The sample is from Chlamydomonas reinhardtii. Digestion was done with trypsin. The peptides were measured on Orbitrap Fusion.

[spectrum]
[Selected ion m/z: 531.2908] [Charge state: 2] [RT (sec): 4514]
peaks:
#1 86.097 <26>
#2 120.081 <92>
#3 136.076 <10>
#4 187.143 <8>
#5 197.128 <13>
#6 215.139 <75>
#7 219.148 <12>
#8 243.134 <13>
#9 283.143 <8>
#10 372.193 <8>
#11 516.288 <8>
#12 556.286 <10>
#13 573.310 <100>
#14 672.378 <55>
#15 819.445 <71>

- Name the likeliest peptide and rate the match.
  {"EIFVGNLNR": 0.99}

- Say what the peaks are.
  86.097: Imm-L/I
120.081: Imm-F
215.139: a2
243.134: b2
372.193: b3-H2O
516.288: y4
556.286: y5-NH3
573.310: y5
672.378: y6
819.445: y7

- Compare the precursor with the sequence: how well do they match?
  m/z (calc) = 531.2905; error = +0.5 ppm.

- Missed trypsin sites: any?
  None.

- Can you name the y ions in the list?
  y4, y5, y6 and y7.

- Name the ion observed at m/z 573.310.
  mz=573.310; ion=y5; description=the last 5 residues (GNLNR), charge 1+